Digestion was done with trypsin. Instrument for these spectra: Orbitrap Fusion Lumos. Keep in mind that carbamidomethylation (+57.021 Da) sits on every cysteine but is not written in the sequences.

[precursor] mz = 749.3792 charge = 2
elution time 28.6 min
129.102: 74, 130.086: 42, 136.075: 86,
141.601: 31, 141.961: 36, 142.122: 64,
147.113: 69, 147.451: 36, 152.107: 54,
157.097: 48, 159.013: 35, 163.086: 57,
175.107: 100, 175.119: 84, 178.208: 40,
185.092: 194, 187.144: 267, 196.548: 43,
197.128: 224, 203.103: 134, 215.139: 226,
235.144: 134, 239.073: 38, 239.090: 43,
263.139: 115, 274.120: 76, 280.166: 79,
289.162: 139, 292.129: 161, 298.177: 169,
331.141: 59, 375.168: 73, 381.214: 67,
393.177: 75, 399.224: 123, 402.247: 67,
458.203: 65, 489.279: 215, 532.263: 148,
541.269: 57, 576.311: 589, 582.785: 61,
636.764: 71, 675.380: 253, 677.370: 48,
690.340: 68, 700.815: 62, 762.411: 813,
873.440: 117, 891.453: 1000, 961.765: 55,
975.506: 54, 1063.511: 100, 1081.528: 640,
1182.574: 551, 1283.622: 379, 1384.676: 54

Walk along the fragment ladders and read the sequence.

The precursor appears at m/z 749.3792 with charge 2+; its neutral mass is 1496.744 Da.

We read the y series from the C-terminus, starting from water plus a proton (19.018):
y1 175.119: +156.101 = R
y2 289.162: +114.043 = N
y3 402.247: +113.085 = L/I
y4 489.279: +87.032 = S
y5 576.311: +87.032 = S
y6 675.380: +99.069 = V
y7 762.411: +87.031 = S
y8 891.453: +129.042 = E
y9 1081.528: +190.075 = W(+3.99)
y10 1182.574: +101.046 = T
y11 1283.622: +101.048 = T
y12 1384.676: +101.054 = T
What is left from the last y ion to MH+: 113.08 = L/I

Matched peptide: LTTTW[Trp->Kynurenin]ESVSSINR. Calculated mass: 1496.747 Da. Caveat: nothing in these steps tells L from I.

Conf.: 0.90
Interpreted peaks: y1 +R at 175.119, y2 +N at 289.162, y3 +I at 402.247, y4 +S at 489.279, y5 +S at 576.311, y6 +V at 675.380, y7 +S at 762.411, y8 +E at 891.453, y9 +W[Trp->Kynurenin] at 1081.528, y9^2 at 541.269, y10 +T at 1182.574, y11 +T at 1283.622, y12 +T at 1384.676, b2 +LT at 215.139, y8-H2O at 873.440, y9-H2O at 1063.511, y9-H2O^2 at 532.263, y10-H2O^2 at 582.785, b2-H2O at 197.128, b3-H2O at 298.177, b4-H2O at 399.224, a2 at 187.144, internal TT-CO at 175.107, internal TT-H2O at 185.092, internal TT at 203.103, internal TW[Trp->Kynurenin]-H2O at 274.120, internal TW[Trp->Kynurenin] at 292.129, internal TTW[Trp->Kynurenin]-H2O at 375.168, internal TTW[Trp->Kynurenin] at 393.177